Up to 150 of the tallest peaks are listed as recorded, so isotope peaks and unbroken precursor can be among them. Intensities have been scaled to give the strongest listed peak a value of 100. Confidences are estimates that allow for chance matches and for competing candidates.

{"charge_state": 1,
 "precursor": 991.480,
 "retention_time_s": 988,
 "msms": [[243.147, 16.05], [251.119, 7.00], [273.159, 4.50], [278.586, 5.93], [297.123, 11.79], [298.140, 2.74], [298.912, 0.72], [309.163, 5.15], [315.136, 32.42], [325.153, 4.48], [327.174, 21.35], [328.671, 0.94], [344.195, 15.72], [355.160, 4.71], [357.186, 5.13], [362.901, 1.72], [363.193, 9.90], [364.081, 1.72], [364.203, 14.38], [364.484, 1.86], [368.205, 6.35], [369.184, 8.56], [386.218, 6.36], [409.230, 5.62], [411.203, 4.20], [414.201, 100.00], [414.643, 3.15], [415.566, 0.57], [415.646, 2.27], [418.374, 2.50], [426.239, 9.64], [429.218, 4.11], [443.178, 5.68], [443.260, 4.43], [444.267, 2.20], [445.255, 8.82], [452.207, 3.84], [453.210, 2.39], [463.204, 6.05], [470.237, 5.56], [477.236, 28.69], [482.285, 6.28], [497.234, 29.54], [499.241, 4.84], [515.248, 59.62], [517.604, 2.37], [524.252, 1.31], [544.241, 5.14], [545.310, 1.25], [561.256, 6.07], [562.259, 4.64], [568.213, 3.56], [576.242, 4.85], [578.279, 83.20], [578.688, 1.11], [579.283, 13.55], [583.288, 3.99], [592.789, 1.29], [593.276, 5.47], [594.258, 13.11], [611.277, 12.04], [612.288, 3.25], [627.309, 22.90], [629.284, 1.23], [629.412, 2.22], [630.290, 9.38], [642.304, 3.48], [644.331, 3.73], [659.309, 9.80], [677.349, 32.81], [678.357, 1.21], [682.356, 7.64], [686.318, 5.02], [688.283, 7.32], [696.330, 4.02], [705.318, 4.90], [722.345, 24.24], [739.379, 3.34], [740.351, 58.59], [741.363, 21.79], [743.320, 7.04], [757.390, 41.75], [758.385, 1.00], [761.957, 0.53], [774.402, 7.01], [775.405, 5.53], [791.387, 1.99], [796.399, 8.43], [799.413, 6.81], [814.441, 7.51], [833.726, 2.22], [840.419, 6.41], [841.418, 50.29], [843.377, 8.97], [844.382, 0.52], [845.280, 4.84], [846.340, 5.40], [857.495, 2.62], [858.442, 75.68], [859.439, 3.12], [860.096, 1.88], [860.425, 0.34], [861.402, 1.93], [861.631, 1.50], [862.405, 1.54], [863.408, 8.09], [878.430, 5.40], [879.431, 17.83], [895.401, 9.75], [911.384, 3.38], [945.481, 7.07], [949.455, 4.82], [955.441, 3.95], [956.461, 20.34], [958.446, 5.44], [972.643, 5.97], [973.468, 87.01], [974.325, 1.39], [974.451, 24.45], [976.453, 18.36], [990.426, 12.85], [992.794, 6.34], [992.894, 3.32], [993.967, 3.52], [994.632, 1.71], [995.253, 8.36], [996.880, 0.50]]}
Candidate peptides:
#1 [+42.0106]-ASNVTNKTD (99%)
Mods: acetylation on the N-terminus
Calculated monoisotopic mass: 990.4618 Da
Matched intensity: 61%
Bonds covered: 8 of 8
Protein match: Heterogeneous nuclear ribonucleoproteins C1/C2 (HNRNPC, P07910)
Position in protein: 2-10
Protein's organism: Homo sapiens
Annotation:
* 363.19 = y3
* 477.24 = y4
* 578.28 = y5
* 677.35 = y6
* 791.39 = y7
* 878.43 = y8
* 315.14 = b3
* 414.20 = b4
* 515.25 = b5
* 629.28 = b6
* 757.39 = b7
* 858.44 = b8
* 561.26 = y5-NH3
* 860.43 = y8-H2O
* 861.40 = y8-NH3
* 497.23 = b5-H2O
* 611.28 = b6-H2O
* 739.38 = b7-H2O
* 740.35 = b7-NH3
* 840.42 = b8-H2O
* 841.42 = b8-NH3
* 973.47 = p-H2O
* 974.45 = p-NH3
* 243.15 = internal-NK
* 344.20 = internal-TNK
* 429.22 = internal-NVTN
* 443.26 = internal-VTNK
* 444.27 = internal-VTNK isotope
* 562.26 = y5-NH3 isotope
* 579.28 = y5 isotope
* 612.29 = b6-H2O isotope
* 678.36 = y6 isotope
* 741.36 = b7-NH3 isotope
* 758.39 = b7 isotope
* 859.44 = b8 isotope
* 862.41 = y8-NH3 isotope

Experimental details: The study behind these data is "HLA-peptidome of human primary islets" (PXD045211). Source species: Homo sapiens. Sample details: material: pancreatic islets; clinical group: non-diabetic donor; treatment: none (untreated); extract: HLA class I-bound peptides (W6/32 immunoprecipitation). There was no protease digestion in this experiment. Instrument for these spectra: timsTOF SCP.